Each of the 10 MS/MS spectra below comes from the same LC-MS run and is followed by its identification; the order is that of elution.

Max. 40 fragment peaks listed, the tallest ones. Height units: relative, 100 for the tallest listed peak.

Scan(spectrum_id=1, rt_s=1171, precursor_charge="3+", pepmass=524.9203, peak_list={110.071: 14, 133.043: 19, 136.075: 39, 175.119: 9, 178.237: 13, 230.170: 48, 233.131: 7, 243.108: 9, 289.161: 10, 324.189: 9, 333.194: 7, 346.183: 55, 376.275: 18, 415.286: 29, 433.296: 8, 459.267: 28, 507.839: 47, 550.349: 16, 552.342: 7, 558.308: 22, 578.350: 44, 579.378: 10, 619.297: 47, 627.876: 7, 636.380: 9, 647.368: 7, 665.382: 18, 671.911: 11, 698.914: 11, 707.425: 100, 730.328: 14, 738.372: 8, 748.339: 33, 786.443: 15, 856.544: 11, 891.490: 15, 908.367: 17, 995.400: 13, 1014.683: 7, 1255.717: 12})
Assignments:
- 175.12: y1+ +R
- 289.16: y3+ +GG
- 346.18: y4+ +G
- 459.27: y5+ +L
- 619.30: y6+ +C(+57.02)
- 748.34: y7+ +E
- 908.37: y8+ +C(+57.02)
- 995.40: y9+ +S
- 415.29: b2+ +K(+229.16)G
- 578.35: b3+ +Y
- 665.38: b4+ +S
- 333.19: b4++
- 730.33: y7-H2O+
- 647.37: b4-H2O+
- 324.19: b4-H2O++
- 550.35: a3+
- 133.04: immonium C(cam)
- 136.08: immonium Y
- 230.17: tag ion
Candidate peptides:
  K(+229.16)GYSC(+57.02)EC(+57.02)LGGGR (almost certain, 98%)
Modified residues: a TMT 6/10/11-plex tag on K1, carbamidomethylation on C5 and carbamidomethylation on C7 | Chemical formula: C61[13C]4H106N19[15N]O21S2 | Precursor mass error: +0.2 ppm | Matched intensity: 56% | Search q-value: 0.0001

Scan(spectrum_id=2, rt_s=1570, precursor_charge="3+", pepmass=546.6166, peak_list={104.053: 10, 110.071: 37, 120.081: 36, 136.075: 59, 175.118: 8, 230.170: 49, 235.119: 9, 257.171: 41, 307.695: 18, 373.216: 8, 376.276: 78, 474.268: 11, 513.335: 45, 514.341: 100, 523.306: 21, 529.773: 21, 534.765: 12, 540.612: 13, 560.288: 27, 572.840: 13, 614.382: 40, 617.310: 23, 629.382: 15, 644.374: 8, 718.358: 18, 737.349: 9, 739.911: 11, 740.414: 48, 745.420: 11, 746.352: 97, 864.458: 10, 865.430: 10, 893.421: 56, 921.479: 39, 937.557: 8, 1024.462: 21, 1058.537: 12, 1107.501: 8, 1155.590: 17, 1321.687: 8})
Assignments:
- 376.28: y1+ +K(+229.16)
- 513.34: y2+ +H
- 257.17: y2++
- 614.38: y3+ +T
- 307.70: y3++
- 745.42: y4+ +M
- 373.22: y4++
- 560.29: b3+ +(+229.16)-SQN(+0.98)
- 617.31: b4+ +G
- 746.35: b5+ +E
- 893.42: b6+ +F
- 1024.46: b7+ +M
- 1107.50: b8-H2O+
- 718.36: a5+
- 865.43: a6+
- 540.61: precursor-H2O+++
- 104.05: immonium M
- 110.07: immonium H
- 120.08: immonium F
- 230.17: tag ion
Candidate peptides:
  (+229.16)-SQN(+0.98)GEFMTHK(+229.16) (highly likely, 95%)
Modified residues: a TMT 6/10/11-plex tag on the N-terminus, deamidation on N3 and a TMT 6/10/11-plex tag on K10 | Chemical formula: C65[13C]8H114N16[15N]2O22S | Precursor mass error: -0.3 ppm | Matched intensity: 60% | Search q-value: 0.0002

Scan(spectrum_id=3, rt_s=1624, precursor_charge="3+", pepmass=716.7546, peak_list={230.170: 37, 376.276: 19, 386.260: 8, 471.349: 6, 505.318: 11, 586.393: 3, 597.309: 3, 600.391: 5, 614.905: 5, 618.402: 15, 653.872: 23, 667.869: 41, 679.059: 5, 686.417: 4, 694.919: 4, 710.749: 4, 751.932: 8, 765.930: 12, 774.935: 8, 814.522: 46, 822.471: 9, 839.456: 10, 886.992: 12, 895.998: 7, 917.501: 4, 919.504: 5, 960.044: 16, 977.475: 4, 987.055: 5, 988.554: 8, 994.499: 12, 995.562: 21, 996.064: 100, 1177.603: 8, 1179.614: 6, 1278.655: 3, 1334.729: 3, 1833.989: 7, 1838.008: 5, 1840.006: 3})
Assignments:
- 376.28: y1+ +K(+229.16)
- 505.32: y2+ +E
- 618.40: y3+ +L
- 814.52: y5+ +PV
- 586.39: y6++ +K(+229.16)
- 614.91: y7++ +G
- 694.92: y8++ +C(+57.02)
- 774.94: y9++ +C(+57.02)
- 839.46: y10++ +E
- 679.06: y11+++ +K(+229.16)
- 471.35: b2+ +LK(+229.16)
- 600.39: b3+ +E
- 977.48: b6+ +C(+57.02)C(+57.02)G
- 1334.73: b7+ +K(+229.16)
- 667.87: b7++
- 765.93: b9++ +PV
- 822.47: b10++ +L
- 886.99: b11++ +E
- 710.75: precursor-H2O+++
- 230.17: tag ion
Candidate peptides:
  LK(+229.16)EC(+57.02)C(+57.02)GK(+229.16)PVLEK(+229.16) (almost certain, 99%)
Modified residues: a TMT 6/10/11-plex tag on K2, carbamidomethylation on C4, carbamidomethylation on C5, a TMT 6/10/11-plex tag on K7 and a TMT 6/10/11-plex tag on K12 | Chemical formula: C86[13C]12H169N20[15N]3O25S2 | Precursor mass error: +0.2 ppm | Matched intensity: 50% | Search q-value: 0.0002

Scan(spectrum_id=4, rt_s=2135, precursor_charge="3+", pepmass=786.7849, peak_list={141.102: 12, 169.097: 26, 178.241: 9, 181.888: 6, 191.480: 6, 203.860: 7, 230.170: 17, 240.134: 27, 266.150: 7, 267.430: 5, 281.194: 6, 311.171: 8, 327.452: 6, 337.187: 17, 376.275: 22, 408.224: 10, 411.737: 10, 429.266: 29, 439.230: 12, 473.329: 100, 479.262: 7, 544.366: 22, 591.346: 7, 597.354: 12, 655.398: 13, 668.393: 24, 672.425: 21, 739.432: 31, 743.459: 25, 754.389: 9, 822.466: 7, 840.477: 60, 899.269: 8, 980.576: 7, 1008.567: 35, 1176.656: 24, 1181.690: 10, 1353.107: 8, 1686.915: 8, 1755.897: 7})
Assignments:
- 376.28: y1+ +K(+229.16)
- 473.33: y2+ +P
- 544.37: y3+ +A
- 672.43: y4+ +Q
- 743.46: y5+ +A
- 1181.69: y10+
- 591.35: y10++
- 429.27: b2+ +(+229.16)-AQ
- 597.35: b4+ +PA
- 668.39: b5+ +A
- 739.43: b6+ +A
- 840.48: b7+ +T
- 1008.57: b9+ +PA
- 1176.66: b11+ +PA
- 655.40: y4-NH3+
- 822.47: b7-H2O+
- 980.58: a9+
- 141.10: int(PA-CO)
- 169.10: int(PA)
- 240.13: int(PAA)
- 266.15: int(PAP)
- 311.17: int(PAAA)
- 337.19: int(PAPA)
- 408.22: int(PAPAA)
- 439.23: int(PAAAQ)
- 479.26: int(PAPAAA)
- 230.17: tag ion
Candidate peptides:
  (+229.16)-AQPAAATPAPAPAAAQAQAPK(+229.16) isolated at M+1 (almost certain, 99%)
Modified residues: a TMT 6/10/11-plex tag on the N-terminus and a TMT 6/10/11-plex tag on K21 | Chemical formula: C99[13C]8H175N27[15N]2O30 | Matched intensity: 86% | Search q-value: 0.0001

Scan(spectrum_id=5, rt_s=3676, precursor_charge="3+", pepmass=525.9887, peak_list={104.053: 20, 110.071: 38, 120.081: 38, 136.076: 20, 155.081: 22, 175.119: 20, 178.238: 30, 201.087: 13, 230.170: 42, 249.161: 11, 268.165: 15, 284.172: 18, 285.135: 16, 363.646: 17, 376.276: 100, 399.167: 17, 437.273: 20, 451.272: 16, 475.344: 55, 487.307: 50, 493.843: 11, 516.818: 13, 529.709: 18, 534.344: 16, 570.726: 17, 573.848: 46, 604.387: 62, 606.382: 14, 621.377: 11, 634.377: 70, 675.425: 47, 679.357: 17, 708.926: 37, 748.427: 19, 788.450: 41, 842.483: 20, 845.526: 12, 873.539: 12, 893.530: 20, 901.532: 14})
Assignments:
- 376.28: y1+ +K(+229.16)
- 475.34: y2+ +V
- 604.39: y3+ +E
- 675.43: y4+ +A
- 845.53: y6+ +GL
- 487.31: b2+ +K(+229.16)E
- 634.38: b3+ +F
- 788.45: b5+ +PG
- 901.53: b6+ +L
- 451.27: b6++
- 606.38: a3+
- 873.54: a6+
- 155.08: int(PG)
- 201.09: int(AE)
- 268.17: int(PGL)
- 120.08: immonium F
- 230.17: tag ion
Candidate peptides:
  K(+229.16)EFPGLAEVK(+229.16) (highly likely, 95%)
Modified residues: a TMT 6/10/11-plex tag on K1 and a TMT 6/10/11-plex tag on K10 | Chemical formula: C68[13C]8H124N14[15N]2O19 | Precursor mass error: +0.3 ppm | Matched intensity: 57% | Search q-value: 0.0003

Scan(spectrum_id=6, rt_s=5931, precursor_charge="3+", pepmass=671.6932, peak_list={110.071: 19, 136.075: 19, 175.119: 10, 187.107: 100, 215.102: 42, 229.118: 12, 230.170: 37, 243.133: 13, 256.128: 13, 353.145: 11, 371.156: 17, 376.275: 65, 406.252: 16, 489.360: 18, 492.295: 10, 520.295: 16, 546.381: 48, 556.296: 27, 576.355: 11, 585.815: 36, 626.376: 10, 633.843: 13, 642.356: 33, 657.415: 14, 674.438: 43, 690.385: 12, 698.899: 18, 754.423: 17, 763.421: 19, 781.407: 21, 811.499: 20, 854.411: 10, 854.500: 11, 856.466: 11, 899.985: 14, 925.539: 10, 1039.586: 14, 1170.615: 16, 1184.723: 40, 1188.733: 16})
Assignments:
- 376.28: y1+ +K(+229.16)
- 489.36: y2+ +I
- 546.38: y3+ +G
- 674.44: y4+ +Q
- 811.50: y5+ +H
- 406.25: y5++
- 925.54: y6+ +N
- 1039.59: y7+ +N
- 520.30: y7++
- 1170.62: y8+ +M
- 585.82: y8++
- 642.36: y9++ +L
- 698.90: y10++ +L
- 763.42: y11++ +E
- 856.47: y13++ +SV
- 899.99: y14++ +S
- 215.10: b2+ +DV
- 657.42: y4-NH3+
- 633.84: y9-NH3++
- 690.39: y10-NH3++
- 371.16: b4-H2O+
- 187.11: a2+
- 229.12: int(VE)
- 243.13: int(EL)
- 110.07: immonium H
- 230.17: tag ion
Candidate peptides:
  DVSSVELLMNNHQGIK(+229.16) (almost certain, 99%)
Modified residues: a TMT 6/10/11-plex tag on K16 | Chemical formula: C83[13C]4H146N23[15N]O28S | Precursor mass error: +0.7 ppm | Matched intensity: 75% | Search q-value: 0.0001

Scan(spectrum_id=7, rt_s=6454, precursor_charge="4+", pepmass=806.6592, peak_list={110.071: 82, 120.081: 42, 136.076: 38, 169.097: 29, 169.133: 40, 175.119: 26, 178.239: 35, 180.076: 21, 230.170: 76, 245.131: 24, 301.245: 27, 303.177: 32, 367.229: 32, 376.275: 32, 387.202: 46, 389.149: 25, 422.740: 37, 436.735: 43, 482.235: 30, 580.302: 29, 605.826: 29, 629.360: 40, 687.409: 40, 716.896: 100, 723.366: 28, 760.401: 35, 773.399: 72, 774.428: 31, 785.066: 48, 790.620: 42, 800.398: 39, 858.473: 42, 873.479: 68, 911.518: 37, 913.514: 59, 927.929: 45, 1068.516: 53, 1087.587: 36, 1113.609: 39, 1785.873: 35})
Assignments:
- 175.12: y1+ +R
- 927.93: y17++
- 1068.52: y20++ +PAI
- 367.23: b1+ +(+229.16)-H
- 629.36: b3+ +YV
- 760.40: b4+ +M
- 873.48: b5+ +I
- 1087.59: b7+ +VD
- 110.07: immonium H
- 136.08: immonium Y
- 230.17: tag ion
Candidate peptides:
  (+229.16)-HYVMIVDPAISSSSPPGSYRPYDEGLR isolated at M+1 (highly likely, 90%)
Modified residues: a TMT 6/10/11-plex tag on the N-terminus | Chemical formula: C141[13C]4H221N36[15N]O44S | Matched intensity: 32% | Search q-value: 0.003

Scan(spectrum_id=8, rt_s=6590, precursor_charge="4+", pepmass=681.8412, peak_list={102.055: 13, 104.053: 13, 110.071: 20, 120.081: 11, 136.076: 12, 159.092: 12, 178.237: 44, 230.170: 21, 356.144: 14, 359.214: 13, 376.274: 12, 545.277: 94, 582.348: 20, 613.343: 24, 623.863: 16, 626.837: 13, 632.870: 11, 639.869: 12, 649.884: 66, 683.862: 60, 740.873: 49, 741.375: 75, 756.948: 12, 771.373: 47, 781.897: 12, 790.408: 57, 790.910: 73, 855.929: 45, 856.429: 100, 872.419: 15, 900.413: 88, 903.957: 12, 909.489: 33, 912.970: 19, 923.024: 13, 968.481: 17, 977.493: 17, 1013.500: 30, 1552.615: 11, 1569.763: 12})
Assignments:
- 613.34: y5+
- 909.49: y8+ +PAQ
- 740.87: y12++
- 790.41: y13++ +V
- 855.93: y14++ +M
- 359.21: b1+ +(+229.16)-E
- 545.28: b3+ +GE
- 771.37: b5+ +PE
- 900.41: b6+ +E
- 1013.50: b7+ +L
- 781.90: y13-NH3++
- 903.96: y15-NH3++
- 968.48: y16-NH3++
- 872.42: a6+
- 356.14: int(EPE)
- 102.06: immonium E
- 104.05: immonium M
- 159.09: immonium W
- 230.17: tag ion
- 741.38: y12++ M+1
- 790.91: y13++ M+1
- 856.43: y14++ M+1
Candidate peptides:
  (+229.16)-EGEPEELMVDNWRPAQPLNNR isolated at M+1 (highly likely, 90%)
Modified residues: a TMT 6/10/11-plex tag on the N-terminus | Chemical formula: C114[13C]4H184N33[15N]O38S | Matched intensity: 69% | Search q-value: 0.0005

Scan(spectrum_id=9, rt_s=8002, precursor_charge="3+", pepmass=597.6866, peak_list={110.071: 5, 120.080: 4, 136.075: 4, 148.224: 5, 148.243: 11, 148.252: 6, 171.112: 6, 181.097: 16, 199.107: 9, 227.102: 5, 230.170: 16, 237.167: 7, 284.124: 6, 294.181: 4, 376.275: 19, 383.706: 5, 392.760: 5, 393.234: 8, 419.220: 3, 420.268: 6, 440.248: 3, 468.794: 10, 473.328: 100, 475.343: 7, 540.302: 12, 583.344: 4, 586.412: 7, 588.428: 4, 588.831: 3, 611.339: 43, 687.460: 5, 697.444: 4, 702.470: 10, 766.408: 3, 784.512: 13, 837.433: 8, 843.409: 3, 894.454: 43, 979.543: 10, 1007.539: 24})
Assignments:
- 376.28: y1+ +K(+229.16)
- 473.33: y2+ +P
- 237.17: y2++
- 586.41: y3+ +I
- 687.46: y4+ +T
- 784.51: y5+ +P
- 392.76: y5++
- 393.23: b1+ +(+229.16)-Y
- 540.30: b2+ +F
- 611.34: b3+ +A
- 837.43: b5+ +PE
- 894.45: b6+ +G
- 1007.54: b7+ +L
- 583.34: a3+
- 979.54: a7+
- 171.11: int(GL)
- 181.10: int(PT-H2O)
- 199.11: int(PT)
- 227.10: int(PE)
- 284.12: int(PEG)
- 120.08: immonium F
- 136.08: immonium Y
- 230.17: tag ion
Candidate peptides:
  (+229.16)-YFAPEGLPTIPK(+229.16) (almost certain, 99%)
Modified residues: a TMT 6/10/11-plex tag on the N-terminus and a TMT 6/10/11-plex tag on K12 | Chemical formula: C81[13C]8H137N15[15N]2O21 | Precursor mass error: -0.2 ppm | Matched intensity: 80% | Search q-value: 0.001

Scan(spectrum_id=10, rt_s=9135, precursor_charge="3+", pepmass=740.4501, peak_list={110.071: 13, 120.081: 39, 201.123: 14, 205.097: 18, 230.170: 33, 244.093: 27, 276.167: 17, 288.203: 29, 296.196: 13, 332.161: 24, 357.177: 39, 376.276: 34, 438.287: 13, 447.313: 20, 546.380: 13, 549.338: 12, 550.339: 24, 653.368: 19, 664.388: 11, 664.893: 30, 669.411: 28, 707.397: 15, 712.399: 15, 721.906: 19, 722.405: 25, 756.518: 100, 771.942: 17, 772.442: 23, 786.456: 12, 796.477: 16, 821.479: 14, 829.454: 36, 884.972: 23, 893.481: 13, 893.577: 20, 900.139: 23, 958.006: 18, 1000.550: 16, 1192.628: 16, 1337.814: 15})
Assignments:
- 376.28: y1+ +K(+229.16)
- 447.31: y2+ +A
- 546.38: y3+ +V
- 756.52: y5+ +PL
- 893.58: y6+ +H
- 1337.81: y10+
- 669.41: y10++
- 244.09: b2+ +QD
- 357.18: b3+ +L
- 771.94: b14-H2O++
- 332.16: int(PYA)
- 110.07: immonium H
- 230.17: tag ion
- 772.44: b14-H2O++ M+1
Candidate peptides:
  QDLVISLLPYALHPLVAK(+229.16) (highly likely, 90%)
Modified residues: a TMT 6/10/11-plex tag on K18 | Chemical formula: C103[13C]4H176N23[15N]O26 | Precursor mass error: -0.3 ppm | Matched intensity: 45% | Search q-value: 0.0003

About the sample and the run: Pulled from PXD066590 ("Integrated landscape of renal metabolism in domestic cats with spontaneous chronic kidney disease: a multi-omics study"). The sample was prepared from Felis catus. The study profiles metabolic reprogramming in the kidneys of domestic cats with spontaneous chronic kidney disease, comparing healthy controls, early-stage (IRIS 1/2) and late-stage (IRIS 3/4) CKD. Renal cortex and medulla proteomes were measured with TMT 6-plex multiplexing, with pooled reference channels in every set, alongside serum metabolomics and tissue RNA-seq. The digesting enzyme was trypsin. Spectrometer: Orbitrap Fusion Lumos.